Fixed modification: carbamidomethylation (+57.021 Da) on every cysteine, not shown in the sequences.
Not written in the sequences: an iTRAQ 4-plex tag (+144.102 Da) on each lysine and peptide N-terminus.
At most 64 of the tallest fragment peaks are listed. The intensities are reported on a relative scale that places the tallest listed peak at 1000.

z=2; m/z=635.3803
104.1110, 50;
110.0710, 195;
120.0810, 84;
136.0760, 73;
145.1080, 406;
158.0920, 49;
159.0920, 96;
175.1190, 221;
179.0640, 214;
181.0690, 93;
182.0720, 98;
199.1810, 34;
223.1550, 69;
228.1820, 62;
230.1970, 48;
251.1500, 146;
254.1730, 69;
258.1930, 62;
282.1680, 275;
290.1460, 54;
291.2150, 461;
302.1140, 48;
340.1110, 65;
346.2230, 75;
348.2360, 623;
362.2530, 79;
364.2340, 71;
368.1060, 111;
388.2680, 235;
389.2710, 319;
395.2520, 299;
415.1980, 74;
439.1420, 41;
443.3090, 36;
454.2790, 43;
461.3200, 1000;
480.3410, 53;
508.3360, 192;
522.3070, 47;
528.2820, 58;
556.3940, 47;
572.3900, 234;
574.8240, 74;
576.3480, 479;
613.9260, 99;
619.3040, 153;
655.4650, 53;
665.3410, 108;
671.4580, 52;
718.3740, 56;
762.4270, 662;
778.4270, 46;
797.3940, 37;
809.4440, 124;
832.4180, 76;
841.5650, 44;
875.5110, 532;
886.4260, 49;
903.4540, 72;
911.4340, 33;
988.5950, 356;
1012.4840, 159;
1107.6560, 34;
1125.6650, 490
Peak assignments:
ion	m/z
y1 +K	291.2150
y2 +G	348.2360
y3 +L	461.3200
y4 +D	576.3480
y5 +W	762.4270
y6 +L	875.5110
y7 +L	988.5950
b1 +H	282.1680
b2 +L	395.2520
b3 +L	508.3360
b5 +WD	809.4440
y3-H2O	443.3090
a1	254.1730
a3	480.3410
internal WD	302.1140
internal LWD	415.1980
internal LLWD	528.2820
H immonium	110.0710
W immonium	159.0920
tag ion	145.1080
Rank 1: HLLWDLGK
Estimated confidence: confident, 99%
Elemental formula: C55[13C]6H96N14[15N]2O13
Calculated mass: 1268.7485 Da
Mass error: -1.9 ppm
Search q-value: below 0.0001
Protein: Succinate dehydrogenase cytochrome b560 subunit, mitochondrial (Sdhc, Q9CZB0)
Protein positions: 134-141
Observed mass: 1268.746 Da
Residues the ladder does not order: none

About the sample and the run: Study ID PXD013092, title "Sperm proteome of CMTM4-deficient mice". Material from Mus musculus was analysed. Sample details: material: sperm; itraq mix: Cmtm4 knockout and wild type. Peptides were generated by digestion with trypsin. The instrument was Q Exactive.